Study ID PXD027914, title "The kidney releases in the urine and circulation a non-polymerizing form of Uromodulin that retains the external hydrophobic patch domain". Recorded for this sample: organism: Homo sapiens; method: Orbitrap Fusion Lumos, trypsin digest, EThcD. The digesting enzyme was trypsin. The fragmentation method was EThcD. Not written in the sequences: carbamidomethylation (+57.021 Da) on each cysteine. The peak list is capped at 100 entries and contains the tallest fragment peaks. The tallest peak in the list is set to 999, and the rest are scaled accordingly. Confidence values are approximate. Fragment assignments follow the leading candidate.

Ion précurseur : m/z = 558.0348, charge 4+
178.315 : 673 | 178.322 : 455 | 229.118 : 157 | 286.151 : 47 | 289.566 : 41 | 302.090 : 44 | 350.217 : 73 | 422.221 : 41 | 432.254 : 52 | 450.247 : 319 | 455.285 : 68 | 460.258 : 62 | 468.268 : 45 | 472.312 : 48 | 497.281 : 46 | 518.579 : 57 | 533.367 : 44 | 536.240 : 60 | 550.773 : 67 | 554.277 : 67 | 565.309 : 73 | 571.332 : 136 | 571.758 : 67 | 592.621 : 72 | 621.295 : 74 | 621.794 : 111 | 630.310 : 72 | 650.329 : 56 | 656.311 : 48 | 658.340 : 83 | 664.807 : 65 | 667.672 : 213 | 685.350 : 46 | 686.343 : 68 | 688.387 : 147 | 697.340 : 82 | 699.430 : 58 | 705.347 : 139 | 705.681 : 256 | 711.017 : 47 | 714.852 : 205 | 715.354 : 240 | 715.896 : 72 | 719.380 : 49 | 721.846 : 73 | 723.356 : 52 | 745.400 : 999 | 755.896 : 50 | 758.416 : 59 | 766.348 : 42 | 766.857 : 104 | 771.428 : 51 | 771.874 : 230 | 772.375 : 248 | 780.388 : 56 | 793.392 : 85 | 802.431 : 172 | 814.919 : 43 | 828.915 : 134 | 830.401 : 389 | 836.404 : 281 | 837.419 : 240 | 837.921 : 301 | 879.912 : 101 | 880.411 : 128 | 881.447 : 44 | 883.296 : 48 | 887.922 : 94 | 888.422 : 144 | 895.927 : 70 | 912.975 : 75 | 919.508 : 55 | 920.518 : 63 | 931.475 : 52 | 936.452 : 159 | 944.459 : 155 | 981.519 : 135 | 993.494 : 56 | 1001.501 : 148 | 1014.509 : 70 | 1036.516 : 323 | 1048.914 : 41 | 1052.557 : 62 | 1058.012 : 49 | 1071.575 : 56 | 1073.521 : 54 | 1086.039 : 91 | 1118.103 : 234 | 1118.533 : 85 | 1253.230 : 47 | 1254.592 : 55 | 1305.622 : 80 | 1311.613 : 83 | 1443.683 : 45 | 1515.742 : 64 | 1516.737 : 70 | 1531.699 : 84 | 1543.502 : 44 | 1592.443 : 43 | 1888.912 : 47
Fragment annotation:
468.268  y8 2+
565.309  y10 2+ +HG
658.340  y12 2+ +GE
887.922  y16 2+
944.459  y17 2+ +L
667.672  y18 3+ +I
571.332  z5
699.430  z6 +K
350.217  z6 2+
919.508  z8 +GY
460.258  z8 2+
650.329  z12 2+
714.852  z13 2+ +E
771.874  z14 2+ +N
879.912  z16 2+ +SE
936.452  z17 2+ +L
705.347  z19 3+ +EI
229.118  b2 +VE
455.285  b4 +IL
472.312  c4
688.387  c6 +SE
802.431  c7 +N
931.475  c8 +E
1254.592  c11 +GEH
1311.613  c12 +G
656.311  c12 2+
1531.699  c14 +GY
766.348  c14 2+
830.401  c15 2+ +K
1036.516  c19 2+
920.518  z8+H
705.681  z19 3+ M+1
715.354  z13 2+ M+1
772.375  z14 2+ M+1
880.411  z16 2+ M+1
888.422  y16 2+ M+1
Sequence: VEILSENEGEHGGYKEVIAR (firm, 99%)
PTMs: none; Elemental formula: C96H153N27O34; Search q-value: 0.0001; Observed mass: 2228.110 Da; Order taken from the database: S5-E6, G9-E10, G13-Y14, E16-A19